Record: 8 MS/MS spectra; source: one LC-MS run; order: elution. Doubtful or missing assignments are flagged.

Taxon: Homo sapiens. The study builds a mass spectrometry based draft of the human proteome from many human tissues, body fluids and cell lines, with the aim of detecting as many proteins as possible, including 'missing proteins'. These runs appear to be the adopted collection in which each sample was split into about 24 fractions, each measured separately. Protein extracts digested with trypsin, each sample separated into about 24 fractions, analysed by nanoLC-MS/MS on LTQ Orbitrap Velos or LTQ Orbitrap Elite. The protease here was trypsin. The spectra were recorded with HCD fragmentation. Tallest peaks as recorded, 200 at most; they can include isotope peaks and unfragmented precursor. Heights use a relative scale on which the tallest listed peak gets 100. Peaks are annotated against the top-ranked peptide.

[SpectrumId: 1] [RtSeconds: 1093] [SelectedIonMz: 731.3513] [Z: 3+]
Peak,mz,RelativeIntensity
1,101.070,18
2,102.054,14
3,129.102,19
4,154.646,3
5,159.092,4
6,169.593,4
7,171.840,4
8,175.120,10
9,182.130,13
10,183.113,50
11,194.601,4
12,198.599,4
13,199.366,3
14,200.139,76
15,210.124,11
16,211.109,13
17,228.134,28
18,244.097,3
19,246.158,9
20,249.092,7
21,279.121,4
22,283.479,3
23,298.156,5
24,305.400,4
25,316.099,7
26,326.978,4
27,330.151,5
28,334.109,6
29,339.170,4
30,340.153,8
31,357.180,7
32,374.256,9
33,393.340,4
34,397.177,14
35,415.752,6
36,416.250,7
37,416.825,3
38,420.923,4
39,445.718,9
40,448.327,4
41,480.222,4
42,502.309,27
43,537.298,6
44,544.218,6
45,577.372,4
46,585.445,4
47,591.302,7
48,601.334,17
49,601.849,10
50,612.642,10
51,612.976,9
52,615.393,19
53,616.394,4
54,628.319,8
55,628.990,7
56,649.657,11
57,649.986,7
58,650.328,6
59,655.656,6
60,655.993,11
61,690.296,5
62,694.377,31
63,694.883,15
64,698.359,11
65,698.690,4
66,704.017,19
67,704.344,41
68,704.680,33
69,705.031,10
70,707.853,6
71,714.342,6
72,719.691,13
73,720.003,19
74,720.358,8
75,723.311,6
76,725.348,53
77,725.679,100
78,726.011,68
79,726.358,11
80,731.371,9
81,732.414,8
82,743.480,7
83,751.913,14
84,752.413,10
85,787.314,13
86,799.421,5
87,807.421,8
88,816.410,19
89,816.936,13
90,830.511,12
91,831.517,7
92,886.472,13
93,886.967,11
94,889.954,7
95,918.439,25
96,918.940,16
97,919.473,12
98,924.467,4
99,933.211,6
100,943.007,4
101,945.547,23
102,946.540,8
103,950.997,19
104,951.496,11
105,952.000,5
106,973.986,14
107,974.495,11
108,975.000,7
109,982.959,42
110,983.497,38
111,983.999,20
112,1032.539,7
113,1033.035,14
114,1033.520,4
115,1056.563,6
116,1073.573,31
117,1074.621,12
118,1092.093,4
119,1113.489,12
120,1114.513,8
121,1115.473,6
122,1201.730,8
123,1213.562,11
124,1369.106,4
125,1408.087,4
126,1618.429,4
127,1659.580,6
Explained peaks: [(175.120, "y1+"), (246.158, "y2+"), (374.256, "y3+"), (502.309, "y4+"), (615.393, "y5+"), (415.752, "y7++"), (1073.573, "y9+"), (537.298, "y9++"), (601.334, "y10++"), (694.377, "y11++"), (816.410, "y13++"), (918.439, "y15++"), (982.959, "y16++"), (228.134, "b2+"), (357.180, "b3+"), (1056.563, "y9-NH3+"), (807.421, "y13-H2O++"), (210.124, "b2-H2O+"), (211.109, "b2-NH3+"), (339.170, "b3-H2O+"), (340.153, "b3-NH3+"), (397.177, "b4-NH3+"), (544.218, "b5-NH3+"), (101.070, "a1+"), (200.139, "a2+"), (725.348, "precursor-H2O+++"), (725.679, "precursor-NH3+++"), (316.099, "int(EGM(+15.99)-H2O)"), (334.109, "int(EGM(+15.99))"), (102.054, "imm(E)"), (159.092, "imm(W)"), (416.250, "y7++ iso1"), (616.394, "y5+ iso1"), (694.883, "y11++ iso1"), (726.011, "precursor-NH3+++ iso1"), (918.940, "y15++ iso1")]
Peptide matches:
- QVEGM(+15.99)EDWKQDSQLQKAR - almost certain

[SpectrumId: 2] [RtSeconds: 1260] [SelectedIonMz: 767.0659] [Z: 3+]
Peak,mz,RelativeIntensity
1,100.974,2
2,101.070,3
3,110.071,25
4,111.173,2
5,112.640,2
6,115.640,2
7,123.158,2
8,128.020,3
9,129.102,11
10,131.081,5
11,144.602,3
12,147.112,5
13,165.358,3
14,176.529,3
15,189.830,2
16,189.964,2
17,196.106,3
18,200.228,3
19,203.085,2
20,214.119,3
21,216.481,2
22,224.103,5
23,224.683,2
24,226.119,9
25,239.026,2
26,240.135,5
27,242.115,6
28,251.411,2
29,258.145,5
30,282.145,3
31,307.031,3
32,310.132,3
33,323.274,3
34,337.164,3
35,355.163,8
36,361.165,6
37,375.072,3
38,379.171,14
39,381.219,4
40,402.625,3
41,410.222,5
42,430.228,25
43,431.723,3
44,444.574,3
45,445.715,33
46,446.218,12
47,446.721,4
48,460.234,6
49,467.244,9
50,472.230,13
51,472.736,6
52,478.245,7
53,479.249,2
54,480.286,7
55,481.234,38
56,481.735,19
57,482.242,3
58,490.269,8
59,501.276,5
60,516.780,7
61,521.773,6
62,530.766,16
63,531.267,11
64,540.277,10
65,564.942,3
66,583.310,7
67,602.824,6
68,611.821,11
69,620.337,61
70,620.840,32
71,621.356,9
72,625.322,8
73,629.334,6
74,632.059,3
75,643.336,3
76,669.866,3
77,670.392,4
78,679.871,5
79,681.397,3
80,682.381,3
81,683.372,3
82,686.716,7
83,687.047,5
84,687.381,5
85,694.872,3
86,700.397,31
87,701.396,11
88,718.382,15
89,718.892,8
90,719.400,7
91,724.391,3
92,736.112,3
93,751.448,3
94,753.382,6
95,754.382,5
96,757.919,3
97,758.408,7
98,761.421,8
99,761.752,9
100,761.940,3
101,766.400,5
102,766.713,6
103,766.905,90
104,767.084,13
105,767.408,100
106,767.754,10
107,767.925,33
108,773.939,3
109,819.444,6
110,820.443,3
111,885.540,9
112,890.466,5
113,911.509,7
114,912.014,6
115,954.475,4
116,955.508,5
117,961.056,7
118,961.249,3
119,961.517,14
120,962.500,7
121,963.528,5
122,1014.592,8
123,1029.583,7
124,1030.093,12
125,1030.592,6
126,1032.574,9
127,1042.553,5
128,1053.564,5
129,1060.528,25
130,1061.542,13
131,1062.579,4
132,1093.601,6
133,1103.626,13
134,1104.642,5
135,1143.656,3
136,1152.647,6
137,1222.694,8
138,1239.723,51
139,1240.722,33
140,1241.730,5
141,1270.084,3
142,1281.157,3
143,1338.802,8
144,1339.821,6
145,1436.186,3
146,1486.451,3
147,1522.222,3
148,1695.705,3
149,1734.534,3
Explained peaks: [(147.112, "y1+"), (490.269, "y4+"), (700.397, "y6+"), (620.337, "y11++"), (669.866, "y12++"), (242.115, "b2+"), (379.171, "b3+"), (478.245, "b4+"), (445.715, "b7++"), (481.234, "b8++"), (1060.528, "b9+"), (530.766, "b9++"), (129.102, "y1-H2O+"), (258.145, "y2-NH3+"), (682.381, "y6-H2O+"), (683.372, "y6-NH3+"), (611.821, "y11-NH3++"), (224.103, "b2-H2O+"), (361.165, "b3-H2O+"), (460.234, "b4-H2O+"), (472.230, "b8-H2O++"), (214.119, "a2+"), (226.119, "int(PQ)"), (337.164, "int(QHA)"), (540.277, "int(PQEGK)"), (101.070, "imm(Q)"), (110.071, "imm(H)"), (446.218, "b7++ iso1"), (446.721, "b7++ iso2"), (472.736, "b8-H2O++ iso1"), (479.249, "b4+ iso1"), (481.735, "b8++ iso1"), (531.267, "b9++ iso1"), (620.840, "y11++ iso1"), (701.396, "y6+ iso1")]
Peptide matches:
- (+42.01)-AQHVFQHAVPQEGKPITNQK - almost certain

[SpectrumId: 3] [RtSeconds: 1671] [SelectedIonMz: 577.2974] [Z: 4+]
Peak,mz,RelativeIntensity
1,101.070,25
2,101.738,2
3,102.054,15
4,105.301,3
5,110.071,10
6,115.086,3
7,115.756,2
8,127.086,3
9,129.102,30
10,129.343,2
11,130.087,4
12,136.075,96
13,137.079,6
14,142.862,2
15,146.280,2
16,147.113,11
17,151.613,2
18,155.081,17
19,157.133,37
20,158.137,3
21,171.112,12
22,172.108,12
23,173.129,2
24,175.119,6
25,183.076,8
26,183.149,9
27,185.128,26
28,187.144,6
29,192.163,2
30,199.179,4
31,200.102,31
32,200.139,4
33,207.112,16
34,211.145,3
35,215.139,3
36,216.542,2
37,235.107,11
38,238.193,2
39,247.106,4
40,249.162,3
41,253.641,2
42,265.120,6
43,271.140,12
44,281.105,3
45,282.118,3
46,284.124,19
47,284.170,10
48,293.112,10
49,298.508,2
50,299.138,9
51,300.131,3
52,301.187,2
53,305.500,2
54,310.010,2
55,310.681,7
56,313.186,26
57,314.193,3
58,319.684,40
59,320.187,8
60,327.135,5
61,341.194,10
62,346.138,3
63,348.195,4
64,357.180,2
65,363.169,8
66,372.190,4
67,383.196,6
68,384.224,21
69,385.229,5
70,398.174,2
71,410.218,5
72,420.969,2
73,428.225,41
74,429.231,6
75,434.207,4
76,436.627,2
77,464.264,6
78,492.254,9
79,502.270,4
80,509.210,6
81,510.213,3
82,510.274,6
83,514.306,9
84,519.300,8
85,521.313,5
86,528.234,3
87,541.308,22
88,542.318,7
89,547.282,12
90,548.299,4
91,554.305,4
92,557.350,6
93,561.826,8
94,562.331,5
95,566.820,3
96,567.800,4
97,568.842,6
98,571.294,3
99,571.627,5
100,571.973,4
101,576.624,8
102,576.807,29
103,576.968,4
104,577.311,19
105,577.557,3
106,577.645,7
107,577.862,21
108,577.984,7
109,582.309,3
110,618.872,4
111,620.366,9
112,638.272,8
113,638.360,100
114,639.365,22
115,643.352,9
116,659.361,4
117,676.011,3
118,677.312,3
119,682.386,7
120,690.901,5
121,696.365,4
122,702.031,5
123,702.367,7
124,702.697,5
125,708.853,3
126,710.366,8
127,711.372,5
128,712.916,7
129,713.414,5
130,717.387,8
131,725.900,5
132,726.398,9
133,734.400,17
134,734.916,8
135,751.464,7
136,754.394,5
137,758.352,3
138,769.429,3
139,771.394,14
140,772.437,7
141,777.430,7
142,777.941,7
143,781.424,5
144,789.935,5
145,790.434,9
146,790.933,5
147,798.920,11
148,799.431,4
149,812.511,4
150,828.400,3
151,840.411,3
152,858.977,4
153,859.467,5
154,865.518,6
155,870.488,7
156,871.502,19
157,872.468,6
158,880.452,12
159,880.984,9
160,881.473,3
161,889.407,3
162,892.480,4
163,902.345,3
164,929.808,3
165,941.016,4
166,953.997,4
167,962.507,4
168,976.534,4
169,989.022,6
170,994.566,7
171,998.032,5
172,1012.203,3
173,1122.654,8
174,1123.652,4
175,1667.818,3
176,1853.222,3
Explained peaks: [(147.113, "y1+"), (284.170, "y2+"), (341.194, "y3+"), (428.225, "y4+"), (541.308, "y5+"), (638.360, "y6+"), (319.684, "y6++"), (734.400, "y13++"), (798.920, "y14++"), (880.452, "y15++"), (185.128, "b2+"), (313.186, "b3+"), (384.224, "b4+"), (547.282, "b5+"), (129.102, "y1-H2O+"), (130.087, "y1-NH3+"), (410.218, "y4-H2O+"), (310.681, "y6-H2O++"), (157.133, "a2+"), (172.108, "int(AQ-CO)"), (183.149, "int(LP-CO)"), (200.102, "int(AQ)"), (207.112, "int(AY-CO)"), (211.145, "int(LP)"), (235.107, "int(AY)"), (265.120, "int(YE-CO)"), (271.140, "int(AQA)"), (282.118, "int(SGH)"), (293.112, "int(YE)"), (299.138, "int(YY-CO)"), (327.135, "int(YY)"), (492.254, "int(PISGH)"), (101.070, "imm(Q)"), (102.054, "imm(E)"), (110.071, "imm(H)"), (136.075, "imm(Y)"), (137.079, "imm(Y) iso1"), (158.137, "a2+ iso1"), (320.187, "y6++ iso1"), (385.229, "b4+ iso1"), (429.231, "y4+ iso1"), (639.365, "y6+ iso1")]
Peptide matches:
- LAQAYYESTRKEN(+0.98)LPISGHK - almost certain

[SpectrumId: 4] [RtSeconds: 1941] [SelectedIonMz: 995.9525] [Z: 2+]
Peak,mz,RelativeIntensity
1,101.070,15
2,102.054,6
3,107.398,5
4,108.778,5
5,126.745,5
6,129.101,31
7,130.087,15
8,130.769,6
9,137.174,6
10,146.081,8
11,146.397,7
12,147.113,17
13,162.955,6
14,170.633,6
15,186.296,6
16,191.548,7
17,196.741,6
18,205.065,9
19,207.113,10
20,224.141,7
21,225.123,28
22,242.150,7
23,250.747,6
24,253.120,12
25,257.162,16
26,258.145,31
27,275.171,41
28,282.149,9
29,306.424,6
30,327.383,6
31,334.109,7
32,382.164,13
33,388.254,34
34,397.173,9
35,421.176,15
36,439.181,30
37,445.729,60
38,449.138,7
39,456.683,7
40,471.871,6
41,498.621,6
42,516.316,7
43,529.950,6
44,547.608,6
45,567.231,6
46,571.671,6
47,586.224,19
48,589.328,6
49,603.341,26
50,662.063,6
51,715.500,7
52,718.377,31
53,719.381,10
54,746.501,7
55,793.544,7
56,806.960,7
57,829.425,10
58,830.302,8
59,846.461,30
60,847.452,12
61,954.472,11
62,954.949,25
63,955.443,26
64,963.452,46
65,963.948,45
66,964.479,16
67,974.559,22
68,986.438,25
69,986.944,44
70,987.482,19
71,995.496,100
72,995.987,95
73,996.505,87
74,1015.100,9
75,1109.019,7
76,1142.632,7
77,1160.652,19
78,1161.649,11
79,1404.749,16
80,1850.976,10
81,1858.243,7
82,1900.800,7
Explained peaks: [(147.113, "y1+"), (275.171, "y2+"), (388.254, "y3+"), (516.316, "y4+"), (603.341, "y5+"), (718.377, "y6+"), (129.101, "y1-H2O+"), (130.087, "y1-NH3+"), (257.162, "y2-H2O+"), (258.145, "y2-NH3+"), (253.120, "b2-NH3+"), (382.164, "b3-NH3+"), (439.181, "b4-NH3+"), (242.150, "a2+"), (986.944, "precursor-H2O++"), (101.070, "imm(Q)"), (102.054, "imm(E)"), (719.381, "y6+ iso1")]
Peptide matches:
- (+42.01)-QVEGMEDWKQDSQLQK - highly likely

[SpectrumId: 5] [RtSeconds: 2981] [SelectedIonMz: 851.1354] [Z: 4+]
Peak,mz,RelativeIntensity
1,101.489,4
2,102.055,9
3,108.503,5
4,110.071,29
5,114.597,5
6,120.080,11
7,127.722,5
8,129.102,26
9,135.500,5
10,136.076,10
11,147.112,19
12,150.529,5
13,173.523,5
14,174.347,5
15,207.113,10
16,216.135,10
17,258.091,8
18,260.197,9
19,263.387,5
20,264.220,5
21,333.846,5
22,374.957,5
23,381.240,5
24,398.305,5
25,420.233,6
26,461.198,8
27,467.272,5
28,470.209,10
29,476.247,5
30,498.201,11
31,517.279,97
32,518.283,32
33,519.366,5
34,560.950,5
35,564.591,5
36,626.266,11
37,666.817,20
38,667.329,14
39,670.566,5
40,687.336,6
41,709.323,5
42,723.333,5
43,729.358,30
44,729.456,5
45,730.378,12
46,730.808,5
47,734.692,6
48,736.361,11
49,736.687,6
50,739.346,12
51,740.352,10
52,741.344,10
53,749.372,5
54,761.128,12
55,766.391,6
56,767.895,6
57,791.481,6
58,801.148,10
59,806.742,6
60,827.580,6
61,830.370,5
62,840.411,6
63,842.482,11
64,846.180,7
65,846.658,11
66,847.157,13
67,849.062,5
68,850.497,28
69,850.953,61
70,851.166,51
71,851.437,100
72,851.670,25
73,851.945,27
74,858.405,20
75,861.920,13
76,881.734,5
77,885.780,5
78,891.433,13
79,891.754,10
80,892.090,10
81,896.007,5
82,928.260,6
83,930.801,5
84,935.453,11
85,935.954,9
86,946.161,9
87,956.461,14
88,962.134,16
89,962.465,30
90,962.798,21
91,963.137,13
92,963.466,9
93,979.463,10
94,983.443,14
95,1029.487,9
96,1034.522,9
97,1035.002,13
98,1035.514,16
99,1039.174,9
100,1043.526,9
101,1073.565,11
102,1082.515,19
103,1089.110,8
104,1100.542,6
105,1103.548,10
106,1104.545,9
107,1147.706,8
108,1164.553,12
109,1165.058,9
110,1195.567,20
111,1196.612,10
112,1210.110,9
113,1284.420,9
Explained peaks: [(147.112, "y1+"), (260.197, "y2+"), (420.233, "y3+"), (517.279, "y4+"), (729.358, "y6+"), (858.405, "y7+"), (723.333, "y12++"), (498.201, "b5+"), (626.266, "b6+"), (739.346, "b7+"), (1195.567, "b11+"), (666.817, "b12++"), (129.102, "y1-H2O+"), (840.411, "y7-H2O+"), (102.055, "imm(E)"), (110.071, "imm(H)"), (120.080, "imm(F)"), (518.283, "y4+ iso1"), (740.352, "b7+ iso1")]
Peptide matches:
- SDSAHQIDEVLHFNEFSQN(+0.98)ESKEPDPC(+57.02)LK - about even
- SDSAHQIDEVLHFNEFSQ(+0.98)NESKEPDPC(+57.02)LK - less likely
- SDSAHQIDEVLHFN(+0.98)EFSQNESKEPDPC(+57.02)LK - less likely
- SDSAHQIDEVLHFNEFSQNESKEPDPC(+57.02)LK picked at isotope +1 - less likely

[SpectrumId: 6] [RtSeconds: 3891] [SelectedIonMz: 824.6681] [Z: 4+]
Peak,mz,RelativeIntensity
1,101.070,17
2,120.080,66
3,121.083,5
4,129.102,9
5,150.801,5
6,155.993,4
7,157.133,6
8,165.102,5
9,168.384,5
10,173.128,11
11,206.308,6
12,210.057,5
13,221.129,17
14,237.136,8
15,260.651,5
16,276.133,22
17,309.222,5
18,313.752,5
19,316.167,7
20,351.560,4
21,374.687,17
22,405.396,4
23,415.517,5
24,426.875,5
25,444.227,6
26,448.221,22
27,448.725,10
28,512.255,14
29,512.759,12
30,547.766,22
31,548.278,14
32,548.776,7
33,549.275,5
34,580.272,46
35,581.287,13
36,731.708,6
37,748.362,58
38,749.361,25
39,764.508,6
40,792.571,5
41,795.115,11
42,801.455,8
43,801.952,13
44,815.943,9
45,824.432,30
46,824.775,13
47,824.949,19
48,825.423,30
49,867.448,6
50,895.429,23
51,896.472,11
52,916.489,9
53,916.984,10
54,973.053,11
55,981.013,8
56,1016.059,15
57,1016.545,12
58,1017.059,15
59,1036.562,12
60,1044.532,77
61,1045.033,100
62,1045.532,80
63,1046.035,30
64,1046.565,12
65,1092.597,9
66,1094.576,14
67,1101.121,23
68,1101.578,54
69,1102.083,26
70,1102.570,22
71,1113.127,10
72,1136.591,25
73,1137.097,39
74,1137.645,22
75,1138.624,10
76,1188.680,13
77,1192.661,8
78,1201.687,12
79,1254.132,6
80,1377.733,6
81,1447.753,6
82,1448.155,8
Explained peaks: [(1101.578, "y18++"), (1137.097, "y19++"), (237.136, "b2+"), (580.272, "b5+"), (748.362, "b7+"), (374.687, "b7++"), (895.429, "b8+"), (448.221, "b8++"), (512.255, "b9++"), (547.766, "b10++"), (129.102, "y1-H2O+"), (1447.753, "b14-NH3+"), (316.167, "int(PAF)"), (444.227, "int(PAFQ)"), (581.287, "int(FRYN)"), (101.070, "imm(Q)"), (120.080, "imm(F)"), (121.083, "imm(F) iso1"), (448.725, "b8++ iso1"), (512.759, "b9++ iso1"), (749.361, "b7+ iso1"), (1102.083, "y18++ iso1")]
Peptide matches:
- HVEDVPAFQALGSLN(+0.98)DLQFFRYNSKDRK - less likely
- HVEDVPAFQALGSLNDLQ(+0.98)FFRYNSKDRK - less likely
- HVEDVPAFQALGSLNDLQFFRYN(+0.98)SKDRK - less likely
- HVEDVPAFQALGSLNDLQFFRYNSKDRK picked at isotope +1 - less likely

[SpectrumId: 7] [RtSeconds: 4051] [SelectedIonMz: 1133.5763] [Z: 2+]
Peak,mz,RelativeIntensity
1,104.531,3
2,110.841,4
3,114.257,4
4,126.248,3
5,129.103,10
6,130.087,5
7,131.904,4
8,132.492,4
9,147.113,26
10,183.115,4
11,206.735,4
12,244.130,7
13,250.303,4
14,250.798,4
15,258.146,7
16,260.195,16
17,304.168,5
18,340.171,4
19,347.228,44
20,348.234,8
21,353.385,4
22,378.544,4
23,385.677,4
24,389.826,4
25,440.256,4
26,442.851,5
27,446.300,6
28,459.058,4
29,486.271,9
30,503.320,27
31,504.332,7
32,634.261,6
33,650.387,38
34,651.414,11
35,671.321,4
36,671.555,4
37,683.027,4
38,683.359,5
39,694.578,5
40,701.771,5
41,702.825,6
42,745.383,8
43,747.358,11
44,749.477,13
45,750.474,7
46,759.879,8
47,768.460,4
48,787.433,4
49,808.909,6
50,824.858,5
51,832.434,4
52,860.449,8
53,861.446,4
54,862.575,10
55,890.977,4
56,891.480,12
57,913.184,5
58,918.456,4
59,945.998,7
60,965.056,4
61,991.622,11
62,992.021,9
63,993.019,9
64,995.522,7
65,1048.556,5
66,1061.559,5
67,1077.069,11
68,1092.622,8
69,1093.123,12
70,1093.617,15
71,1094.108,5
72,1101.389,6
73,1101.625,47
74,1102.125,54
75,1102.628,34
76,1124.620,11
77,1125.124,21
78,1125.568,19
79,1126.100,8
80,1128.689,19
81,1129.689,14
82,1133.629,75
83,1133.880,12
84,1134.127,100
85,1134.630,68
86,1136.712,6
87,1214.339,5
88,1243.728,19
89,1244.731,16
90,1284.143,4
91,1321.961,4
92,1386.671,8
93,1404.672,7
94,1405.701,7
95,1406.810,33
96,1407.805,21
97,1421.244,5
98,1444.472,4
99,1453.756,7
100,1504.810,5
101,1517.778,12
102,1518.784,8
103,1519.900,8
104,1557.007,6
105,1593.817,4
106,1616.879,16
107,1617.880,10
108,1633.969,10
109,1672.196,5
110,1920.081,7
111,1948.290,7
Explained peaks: [(147.113, "y1+"), (260.195, "y2+"), (347.228, "y3+"), (446.300, "y4+"), (503.320, "y5+"), (650.387, "y6+"), (129.103, "y1-H2O+"), (130.087, "y1-NH3+"), (808.909, "y14-NH3++"), (244.130, "int(GVS)"), (258.146, "int(GLS)"), (304.168, "int(VFG)"), (348.234, "y3+ iso1")]
Peptide matches:
- LGLSDM(+15.99)NLYDHELVFGVSLK - highly likely

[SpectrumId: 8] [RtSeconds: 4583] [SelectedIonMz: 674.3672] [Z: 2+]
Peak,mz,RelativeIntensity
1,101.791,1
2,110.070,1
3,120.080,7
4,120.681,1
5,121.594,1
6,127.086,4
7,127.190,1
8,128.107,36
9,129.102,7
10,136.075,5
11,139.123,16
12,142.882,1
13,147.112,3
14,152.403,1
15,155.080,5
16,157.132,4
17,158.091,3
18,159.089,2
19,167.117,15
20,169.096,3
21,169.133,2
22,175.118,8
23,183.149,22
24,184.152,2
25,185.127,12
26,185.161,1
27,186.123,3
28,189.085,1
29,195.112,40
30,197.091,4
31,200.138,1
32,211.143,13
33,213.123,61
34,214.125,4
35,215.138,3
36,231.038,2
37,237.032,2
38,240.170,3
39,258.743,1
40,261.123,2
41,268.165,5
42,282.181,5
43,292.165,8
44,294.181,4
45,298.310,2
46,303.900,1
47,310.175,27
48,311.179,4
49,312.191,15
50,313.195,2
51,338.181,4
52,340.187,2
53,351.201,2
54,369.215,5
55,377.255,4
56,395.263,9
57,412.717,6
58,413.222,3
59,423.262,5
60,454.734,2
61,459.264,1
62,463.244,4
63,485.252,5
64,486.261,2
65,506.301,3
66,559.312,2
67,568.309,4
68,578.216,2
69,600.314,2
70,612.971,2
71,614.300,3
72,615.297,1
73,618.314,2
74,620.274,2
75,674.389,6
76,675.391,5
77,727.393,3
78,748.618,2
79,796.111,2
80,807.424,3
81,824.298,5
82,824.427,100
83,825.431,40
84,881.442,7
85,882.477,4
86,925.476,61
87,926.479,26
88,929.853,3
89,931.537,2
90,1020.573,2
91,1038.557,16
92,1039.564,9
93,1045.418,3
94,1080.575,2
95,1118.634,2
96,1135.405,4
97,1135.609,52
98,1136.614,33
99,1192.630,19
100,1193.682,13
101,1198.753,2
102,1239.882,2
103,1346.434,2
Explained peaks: [(175.118, "y1+"), (338.181, "y2+"), (485.252, "y3+"), (824.427, "y6+"), (412.717, "y6++"), (925.476, "y7+"), (463.244, "y7++"), (1038.557, "y8+"), (1135.609, "y9+"), (568.309, "y9++"), (1192.630, "y10+"), (213.123, "b2+"), (310.175, "b3+"), (423.262, "b4+"), (158.091, "y1-NH3+"), (195.112, "b2-H2O+"), (292.165, "b3-H2O+"), (506.301, "b5-H2O+"), (128.107, "a1+"), (185.127, "a2+"), (282.181, "a3+"), (395.263, "a4+"), (127.086, "int(GP-CO)"), (155.080, "int(GP)"), (183.149, "int(PI-CO)"), (211.143, "int(PI)"), (215.138, "int(IT)"), (268.165, "int(GPI)"), (294.181, "int(PIT-H2O)"), (312.191, "int(PIT)"), (340.187, "int(PLE)"), (120.080, "imm(F)"), (136.075, "imm(Y)"), (184.152, "int(PI-CO) iso1"), (214.125, "b2+ iso1"), (311.179, "b3+ iso1"), (313.195, "int(PIT) iso1"), (413.222, "y6++ iso1"), (825.431, "y6+ iso1"), (926.479, "y7+ iso1"), (1039.564, "y8+ iso1"), (1136.614, "y9+ iso1")]
Peptide matches:
- (+42.01)-IGPITPLEFYR - almost certain